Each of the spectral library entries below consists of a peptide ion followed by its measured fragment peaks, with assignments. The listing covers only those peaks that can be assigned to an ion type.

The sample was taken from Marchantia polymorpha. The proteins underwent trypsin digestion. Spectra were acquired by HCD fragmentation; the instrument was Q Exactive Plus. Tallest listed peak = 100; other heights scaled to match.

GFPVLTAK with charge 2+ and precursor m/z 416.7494
120.081; I=63 (immonium F)
129.102; I=9 (y(1)-H2O+)
130.086; I=6 (y(1)-NH3+)
147.113; I=14 (y(1)+)
169.133; I=31 (internal-PV-CO)
173.092; I=1 (internal-TA)
177.102; I=100 (a(2)+)
185.164; I=4 (internal-VL-CO)
187.144; I=10 (internal-LT-CO)
197.128; I=24 (internal-PV)
205.097; I=12 (b(2)+)
213.159; I=2 (internal-VL)
215.138; I=4 (internal-LT)
218.150; I=7 (y(2)+)
305.699; I=2 (y(6)-H2O++)
310.213; I=10 (internal-PVL)
314.206; I=1 (internal-VLT)
314.705; I=100 (y(6)++)
319.197; I=15 (y(3)+)
411.260; I=8 (internal-PVLT)
414.272; I=5 (y(4)-H2O+)
432.281; I=33 (y(4)+)
482.295; I=4 (internal-PVLTA)
531.350; I=25 (y(5)+)
610.390; I=2 (y(6)-H2O+)
628.402; I=60 (y(6)+)
Est. probability: 99%

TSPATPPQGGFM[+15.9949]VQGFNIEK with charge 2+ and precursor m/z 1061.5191
120.080; I=4 (immonium F)
129.102; I=4 (y(1)-H2O+)
130.086; I=4 (y(1)-NH3+)
141.102; I=2 (internal-PA-CO)
147.112; I=7 (y(1)+)
169.097; I=10 (internal-PA)
171.112; I=4 (internal-TP-CO)
185.091; I=3 (internal-SP)
199.107; I=3 (internal-TP)
215.139; I=3 (internal-IE-CO)
226.118; I=3 (internal-PQ)
228.133; I=2 (internal-VQ)
243.133; I=4 (internal-IE)
252.134; I=14 (internal-PAT-H2O)
258.145; I=4 (a(3)+)
268.128; I=4 (b(3)-H2O+)
270.144; I=24 (internal-PAT)
276.153; I=4 (y(2)+)
323.171; I=4 (internal-PPQ)
339.164; I=3 (b(4)-H2O+)
357.175; I=6 (b(4)+)
440.212; I=12 (b(5)-H2O+)
458.224; I=6 (b(5)+)
503.282; I=5 (y(4)+)
537.265; I=2 (b(6)-H2O+)
707.362; I=4 (y(6)+)
784.383; I=8 (y(14)++)
800.906; I=30 (y(15)-CH4SO++)
824.393; I=2 (y(15)-NH3++)
832.905; I=100 (y(15)++)
835.420; I=4 (y(7)+)
874.415; I=2 (y(16)-H2O++)
874.915; I=3 (y(16)-NH3++)
883.433; I=8 (y(16)++)
934.492; I=2 (y(8)+)
935.475; I=3 (y(18)-CH4SO++)
958.975; I=2 (y(18)-NH3++)
967.477; I=11 (y(18)++)
1052.999; I=3 (p-NH3++)
1342.626; I=5 (y(12)+)
1567.763; I=6 (y(14)+)
1600.807; I=11 (y(15)-CH4SO+)
1664.804; I=25 (y(15)+)
Est. probability: 99%

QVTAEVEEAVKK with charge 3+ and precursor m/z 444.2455
101.071; I=13 (a(1)+)
102.055; I=78 (immonium E)
129.102; I=81 (y(1)-H2O+)
130.086; I=16 (y(1)-NH3+)
145.097; I=44 (internal-TA-CO)
147.112; I=37 (y(1)+)
155.081; I=8 (internal-TA-H2O)
173.092; I=55 (internal-TA)
183.112; I=100 (internal-VT-H2O)
200.139; I=39 (a(2)+)
201.086; I=29 (internal-AE)
201.123; I=23 (internal-VT)
210.124; I=13 (b(2)-H2O+)
211.107; I=14 (b(2)-NH3+)
228.133; I=9 (b(2)+)
228.170; I=13 (internal-VK)
229.118; I=16 (internal-EV)
257.196; I=9 (y(2)-H2O+)
275.208; I=38 (y(2)+)
278.675; I=14 (y(5)-H2O++)
302.133; I=23 (internal-TAE)
312.155; I=24 (b(3)-NH3+)
330.129; I=10 (internal-EEA)
343.197; I=29 (y(6)-H2O++)
352.203; I=7 (y(6)++)
374.274; I=17 (y(3)+)
382.207; I=27 (b(4)-H2O+)
383.190; I=14 (b(4)-NH3+)
401.202; I=8 (internal-VTAE)
401.735; I=12 (y(7)++)
429.196; I=11 (internal-AEVE)
438.240; I=22 (p-H2O+++)
457.252; I=38 (y(8)-H2O++)
466.261; I=21 (y(8)++)
501.776; I=27 (y(9)++)
511.250; I=89 (b(5)-H2O+)
529.260; I=15 (b(5)+)
552.301; I=25 (y(10)++)
556.346; I=13 (y(5)-H2O+)
574.354; I=50 (y(5)+)
610.321; I=25 (b(6)-H2O+)
685.384; I=16 (y(6)-H2O+)
703.397; I=74 (y(6)+)
739.354; I=13 (b(7)-H2O+)
802.466; I=31 (y(7)+)
913.492; I=7 (y(8)-H2O+)
931.508; I=20 (y(8)+)
Est. probability: 99%

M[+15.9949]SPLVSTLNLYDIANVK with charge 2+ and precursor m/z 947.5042
129.102; I=31 (y(1)-H2O+)
130.086; I=16 (y(1)-NH3+)
136.075; I=17 (immonium Y)
147.112; I=37 (y(1)+)
207.079; I=18 (a(2)+)
235.074; I=28 (b(2)+)
246.180; I=16 (y(2)+)
310.211; I=27 (internal-PLV)
416.212; I=16 (internal-STLN)
417.217; I=30 (a(4)+)
431.259; I=22 (y(4)+)
445.209; I=39 (b(4)+)
544.274; I=25 (b(5)+)
822.433; I=51 (y(7)+)
830.467; I=29 (y(15)++)
935.513; I=18 (y(8)+)
1049.562; I=40 (y(9)+)
1350.723; I=100 (y(12)+)
1449.788; I=39 (y(13)+)
Est. probability: 99%